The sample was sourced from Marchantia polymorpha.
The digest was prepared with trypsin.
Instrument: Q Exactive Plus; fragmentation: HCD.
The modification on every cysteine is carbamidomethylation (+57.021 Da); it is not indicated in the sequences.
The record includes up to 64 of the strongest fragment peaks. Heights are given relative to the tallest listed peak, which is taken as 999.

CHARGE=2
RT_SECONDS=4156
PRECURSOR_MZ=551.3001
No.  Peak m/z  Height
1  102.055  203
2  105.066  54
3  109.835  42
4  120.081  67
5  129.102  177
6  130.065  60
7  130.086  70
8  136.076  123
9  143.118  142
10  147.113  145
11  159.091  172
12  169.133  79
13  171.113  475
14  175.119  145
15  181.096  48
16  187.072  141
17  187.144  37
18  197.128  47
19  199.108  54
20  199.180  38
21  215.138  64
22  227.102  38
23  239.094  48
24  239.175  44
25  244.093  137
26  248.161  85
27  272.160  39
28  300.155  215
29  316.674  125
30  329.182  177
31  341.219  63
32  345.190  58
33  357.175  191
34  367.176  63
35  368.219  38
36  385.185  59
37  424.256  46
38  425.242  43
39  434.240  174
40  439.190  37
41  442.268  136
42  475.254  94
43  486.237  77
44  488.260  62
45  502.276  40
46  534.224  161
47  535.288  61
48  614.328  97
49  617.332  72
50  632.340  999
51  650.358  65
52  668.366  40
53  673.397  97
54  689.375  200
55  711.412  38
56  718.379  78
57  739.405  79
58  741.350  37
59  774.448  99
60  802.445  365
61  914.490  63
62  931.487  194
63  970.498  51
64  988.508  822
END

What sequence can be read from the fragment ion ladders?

The precursor appears at m/z 551.3001 with charge 2+; its neutral mass is 1100.586 Da.

y ladder as read from the C-terminus, with water plus a proton (19.018) as the base:
y1 147.113: +128.095 = K
y2 248.161: +101.048 = T
y3 434.240: +186.079 = W
y4 535.288: +101.048 = T
y5 632.340: +97.052 = P
y7 802.445: +170.105 = a gap that fits A + V, or G + L/I (order open)
y8 931.487: +129.042 = E
y9 988.508: +57.021 = G
Delta (MH+ - last y): 113.08 = L/I

b series, N-terminal residue first, counted from a proton (1.007):
b2 171.113: +170.106 = a gap that fits A + V, or G + L/I (order open)
b3 300.155: +129.042 = E
b4 357.175: +57.020 = G
b ion 668.366: +311.191 = an unassigned stretch
Between the last b ion and the whole peptide (MH+ - H2O): 415.22 = an unassigned stretch

Between the cleavages of b 357.175 and y 632.340, by the precursor mass: 113.09 = L/I

Peptide match IGEGLPTWTK; calc. mass 1100.587 Da. The masses do not tell L from I, so that choice is not read from the ladders.

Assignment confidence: very high
Fragment annotation:
* 102.055 = imm E
* 129.102 = y1-H2O+
* 130.086 = y1-NH3+
* 143.118 = a2+
* 147.113 = y1+
* 159.091 = imm W
* 171.113 = b2+
* 181.096 = internal-PT-H2O
* 187.072 = internal-GE
* 199.108 = internal-PT
* 244.093 = internal-GEG
* 248.161 = y2+
* 272.160 = a3+
* 300.155 = b3+
* 316.674 = y5++
* 329.182 = a4+
* 357.175 = b4+
* 367.176 = internal-PTW-H2O
* 385.185 = internal-PTW
* 434.240 = y3+
* 486.237 = internal-PTWT
* 535.288 = y4+
* 614.328 = y5-H2O+
* 632.340 = y5+
* 668.366 = b7+
* 802.445 = y7+
* 931.487 = y8+
* 970.498 = y9-H2O+
* 988.508 = y9+